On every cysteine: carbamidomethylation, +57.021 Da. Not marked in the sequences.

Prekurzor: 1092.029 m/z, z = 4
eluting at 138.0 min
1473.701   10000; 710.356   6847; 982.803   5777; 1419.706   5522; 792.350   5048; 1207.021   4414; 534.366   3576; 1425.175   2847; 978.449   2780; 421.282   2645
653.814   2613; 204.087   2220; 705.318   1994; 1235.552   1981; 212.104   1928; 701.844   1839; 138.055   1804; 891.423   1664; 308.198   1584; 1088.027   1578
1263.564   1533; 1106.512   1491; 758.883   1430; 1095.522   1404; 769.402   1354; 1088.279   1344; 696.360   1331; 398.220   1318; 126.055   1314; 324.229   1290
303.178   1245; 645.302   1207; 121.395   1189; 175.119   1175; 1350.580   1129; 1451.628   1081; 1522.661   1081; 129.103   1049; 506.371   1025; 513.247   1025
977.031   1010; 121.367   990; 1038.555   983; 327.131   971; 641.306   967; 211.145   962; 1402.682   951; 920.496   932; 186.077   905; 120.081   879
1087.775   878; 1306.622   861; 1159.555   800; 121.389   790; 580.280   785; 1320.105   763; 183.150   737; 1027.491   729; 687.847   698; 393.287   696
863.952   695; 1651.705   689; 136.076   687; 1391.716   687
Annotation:
  175.119 y1
  303.178 y2
  705.318 y6
  792.350 y7
  891.423 y8
  978.449 y9
  1106.512 y10
  1235.552 y11
  1350.580 y12
  1451.628 y13
  1522.661 y14
  1651.705 y15
  1207.021 y21^2
  1263.564 y22^2
  1320.105 y23^2
  1425.175 y25^2
  1473.701 y26^2
  982.803 y26^3
  398.220 b3
  513.247 b4
  641.306 b5
  769.402 b6
  1095.522 b9
  1306.622 b11
  653.814 b11^2
  1419.706 b12
  710.356 b12^2
  758.883 b13^2
  863.952 b15^2
  920.496 b16^2
  977.031 b17^2
  645.302 b11-NH3^2
  1402.682 b12-NH3
  701.844 b12-NH3^2
  1391.716 a12
  1087.775 prec-NH3^4
  183.150 int LP-CO
  211.145 int LP
  212.104 int NP
  308.198 int LPP
  324.229 int PLL
  327.131 int PDN
  421.282 int LPPL
  534.366 int PPLLL
  120.081 imm(F)
  136.076 imm(Y)
  1088.027 prec-NH3^4+i
  1088.279 prec-NH3^4+2i
Suggested sequence: LFHDQKPDNPNLPPLLLPEYDKEEATDEQSVSGSEEQR - secure
Formula: C189H290N50O69
Intensity explained: 85%
Residues the ladder does not order: L1-H3, P7-N9, P10-N11, P14-L15, P18-E23, G33-E36

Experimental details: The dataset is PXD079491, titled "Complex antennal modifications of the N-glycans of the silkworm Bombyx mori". Sample from Bombyx mori. Recorded for this sample: extract: HILIC glycopeptide enrichment, trypsin in-solution digest. The peptides result from digestion with trypsin. These are HCD spectra acquired on Q Exactive HF.